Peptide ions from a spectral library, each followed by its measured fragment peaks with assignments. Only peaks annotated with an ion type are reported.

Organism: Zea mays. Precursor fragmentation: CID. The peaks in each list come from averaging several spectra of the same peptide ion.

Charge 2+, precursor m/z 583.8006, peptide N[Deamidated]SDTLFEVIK
(635.367,100) (y5)
(748.448,78) (y6)
(849.495,64) (y7)
(964.522,57) (y8)
(419.133,27) (b4)
(488.302,24) (y4)
(574.787,18) (p-H2O²⁺)
(401.123,16) (b4-H2O)
(300.075,15) (b3-H2O)
(359.259,14) (y3)
(318.086,14) (b3)
(514.207,13) (b5-H2O)
(260.193,11) (y2)
(376.179,11) (FEV internal)
(808.325,11) (b7)
(1051.553,10) (y9)
(532.219,10) (b5)
(504.222,9) (a5)
(277.113,8) (FE internal)
(790.312,8) (b7-H2O)
(491.242,8) (TLFE internal)
(907.391,8) (b8)
(390.194,7) (LFE internal)
(947.508,7) (y8-H2O isotope)
(661.271,7) (b6-H2O)
(679.284,7) (b6)
(946.510,7) (y8-H2O)
(889.378,6) (b8-H2O)
Certainty: high